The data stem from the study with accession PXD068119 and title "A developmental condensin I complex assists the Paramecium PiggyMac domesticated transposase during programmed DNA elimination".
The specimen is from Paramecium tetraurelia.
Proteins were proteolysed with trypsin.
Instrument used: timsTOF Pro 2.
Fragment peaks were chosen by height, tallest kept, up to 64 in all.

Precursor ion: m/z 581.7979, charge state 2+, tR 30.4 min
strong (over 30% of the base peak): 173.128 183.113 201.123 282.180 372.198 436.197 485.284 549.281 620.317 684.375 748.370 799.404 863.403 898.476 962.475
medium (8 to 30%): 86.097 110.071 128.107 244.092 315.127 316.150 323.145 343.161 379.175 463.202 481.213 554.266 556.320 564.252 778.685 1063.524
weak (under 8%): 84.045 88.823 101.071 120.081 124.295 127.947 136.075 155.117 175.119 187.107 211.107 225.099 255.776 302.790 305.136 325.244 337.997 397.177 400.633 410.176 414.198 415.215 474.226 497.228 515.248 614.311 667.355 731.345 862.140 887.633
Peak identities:
  84.05 immonium Q-NH3
  86.10 immonium L/I
  101.07 immonium Q
  173.13 a2
  175.12 y1
  183.11 b2-H2O
  201.12 b2
  244.09 DQ internal
  282.18 b3-H2O
  315.13 DQA internal
  316.15 TVD internal
  343.16 VDQ internal
  372.20 y4-CH4SO
  379.18 y3
  414.20 VDQA internal
  415.22 b4
  436.20 y4
  485.28 y5-CH4SO
  549.28 y5
  556.32 y6-CH4SO
  614.31 b6
  620.32 y6
  684.38 y7-CH4SO
  731.35 y7-NH3
  748.37 y7
  799.40 y8-CH4SO
  863.40 y8
  898.48 y9-CH4SO
  962.48 y9
  1063.52 y10
Candidate peptides:
1. VTVDQAIGGM(ox)R (high)
Chemical formula: C47H83N15O17S | Monoisotopic mass: 1161.5812 Da | Precursor mass error: +0.0 ppm | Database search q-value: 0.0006 | Residues whose order the peaks leave open: G9-M10